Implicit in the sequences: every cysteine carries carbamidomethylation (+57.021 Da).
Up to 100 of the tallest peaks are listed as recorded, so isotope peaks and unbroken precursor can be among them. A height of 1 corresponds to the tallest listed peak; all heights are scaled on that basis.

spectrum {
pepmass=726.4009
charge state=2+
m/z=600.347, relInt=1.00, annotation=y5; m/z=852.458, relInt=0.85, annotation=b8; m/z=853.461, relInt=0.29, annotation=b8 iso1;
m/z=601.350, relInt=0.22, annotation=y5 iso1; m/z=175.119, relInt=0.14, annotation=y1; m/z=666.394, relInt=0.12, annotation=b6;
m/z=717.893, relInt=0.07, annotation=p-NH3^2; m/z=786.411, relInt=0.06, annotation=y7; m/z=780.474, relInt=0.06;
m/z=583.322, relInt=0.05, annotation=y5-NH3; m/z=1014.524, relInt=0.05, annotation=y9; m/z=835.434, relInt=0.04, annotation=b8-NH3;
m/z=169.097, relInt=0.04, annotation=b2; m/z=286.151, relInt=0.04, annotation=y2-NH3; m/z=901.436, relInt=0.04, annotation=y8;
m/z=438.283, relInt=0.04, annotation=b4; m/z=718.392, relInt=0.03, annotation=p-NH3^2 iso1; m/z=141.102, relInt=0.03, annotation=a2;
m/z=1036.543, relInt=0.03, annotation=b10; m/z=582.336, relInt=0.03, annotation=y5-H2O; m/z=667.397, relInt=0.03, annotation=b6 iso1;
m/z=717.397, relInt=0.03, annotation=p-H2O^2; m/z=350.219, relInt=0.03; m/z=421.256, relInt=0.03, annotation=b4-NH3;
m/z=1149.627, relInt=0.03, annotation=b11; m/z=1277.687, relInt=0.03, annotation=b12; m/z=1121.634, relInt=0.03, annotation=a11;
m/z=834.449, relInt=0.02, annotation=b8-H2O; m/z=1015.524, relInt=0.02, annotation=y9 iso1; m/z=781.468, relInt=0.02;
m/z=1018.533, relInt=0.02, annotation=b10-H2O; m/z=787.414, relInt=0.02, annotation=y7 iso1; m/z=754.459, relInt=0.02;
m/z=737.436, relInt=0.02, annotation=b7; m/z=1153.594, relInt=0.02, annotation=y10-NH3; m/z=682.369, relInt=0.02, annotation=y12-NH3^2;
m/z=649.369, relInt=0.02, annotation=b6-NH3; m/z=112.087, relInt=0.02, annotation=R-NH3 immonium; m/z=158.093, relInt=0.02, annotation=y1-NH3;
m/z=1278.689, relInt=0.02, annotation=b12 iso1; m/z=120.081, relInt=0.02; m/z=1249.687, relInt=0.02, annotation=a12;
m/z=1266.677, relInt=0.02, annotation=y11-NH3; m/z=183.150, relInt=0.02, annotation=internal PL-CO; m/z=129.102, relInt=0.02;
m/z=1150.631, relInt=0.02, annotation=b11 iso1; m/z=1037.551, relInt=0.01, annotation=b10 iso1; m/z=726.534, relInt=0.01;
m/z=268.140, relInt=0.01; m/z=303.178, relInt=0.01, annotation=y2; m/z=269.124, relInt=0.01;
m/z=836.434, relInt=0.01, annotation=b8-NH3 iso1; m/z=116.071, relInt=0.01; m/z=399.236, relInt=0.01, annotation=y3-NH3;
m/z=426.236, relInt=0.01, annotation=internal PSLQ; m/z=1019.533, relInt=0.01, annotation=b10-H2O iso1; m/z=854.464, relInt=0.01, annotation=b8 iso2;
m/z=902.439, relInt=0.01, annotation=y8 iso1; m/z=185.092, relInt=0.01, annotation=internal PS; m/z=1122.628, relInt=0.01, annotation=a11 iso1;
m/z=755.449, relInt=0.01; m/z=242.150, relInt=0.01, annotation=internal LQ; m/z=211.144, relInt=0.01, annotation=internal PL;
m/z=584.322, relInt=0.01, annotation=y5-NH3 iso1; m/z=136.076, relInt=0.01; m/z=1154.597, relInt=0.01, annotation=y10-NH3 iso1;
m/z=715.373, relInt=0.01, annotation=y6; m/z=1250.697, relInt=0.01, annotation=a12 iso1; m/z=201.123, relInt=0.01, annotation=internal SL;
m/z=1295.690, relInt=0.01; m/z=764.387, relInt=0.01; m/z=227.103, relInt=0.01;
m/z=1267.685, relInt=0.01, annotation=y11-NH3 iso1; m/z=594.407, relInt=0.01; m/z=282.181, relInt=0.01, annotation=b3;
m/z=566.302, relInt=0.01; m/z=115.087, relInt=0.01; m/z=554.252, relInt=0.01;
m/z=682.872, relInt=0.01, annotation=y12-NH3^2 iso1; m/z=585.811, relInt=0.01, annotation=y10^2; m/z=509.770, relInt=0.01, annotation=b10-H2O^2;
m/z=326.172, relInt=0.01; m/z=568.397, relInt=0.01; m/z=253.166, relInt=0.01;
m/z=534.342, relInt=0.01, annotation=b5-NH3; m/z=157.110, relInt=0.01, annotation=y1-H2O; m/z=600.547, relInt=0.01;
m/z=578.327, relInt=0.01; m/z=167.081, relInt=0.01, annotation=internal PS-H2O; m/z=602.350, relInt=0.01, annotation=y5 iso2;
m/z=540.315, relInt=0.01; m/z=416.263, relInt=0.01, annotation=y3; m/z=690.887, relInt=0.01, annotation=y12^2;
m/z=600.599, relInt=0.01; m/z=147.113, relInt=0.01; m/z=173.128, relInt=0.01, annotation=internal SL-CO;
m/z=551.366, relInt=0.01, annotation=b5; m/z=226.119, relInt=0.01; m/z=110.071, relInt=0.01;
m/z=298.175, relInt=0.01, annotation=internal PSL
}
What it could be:
1) APLRLDADPSLQR (0.99)
Modifications: none
Formula: C62H106N20O20
Share of listed intensity explained: 91%
Bond coverage: 11 of 12
From protein: Keratin, type II cytoskeletal 7 (KRT7, P08729)
Location: 74-86
Measured neutral mass: 1450.787 Da
Specificity: one end was not made by the enzyme

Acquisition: The specimen is from Homo sapiens. Sample details: material: integrin adhesion complexes from keratinocytes; time: 72 h culture; extract: DTBP-crosslinked integrin adhesion complex isolation, in-gel trypsin digestion. The protein sample was treated with trypsin for digestion. Instrument | Q Exactive HF.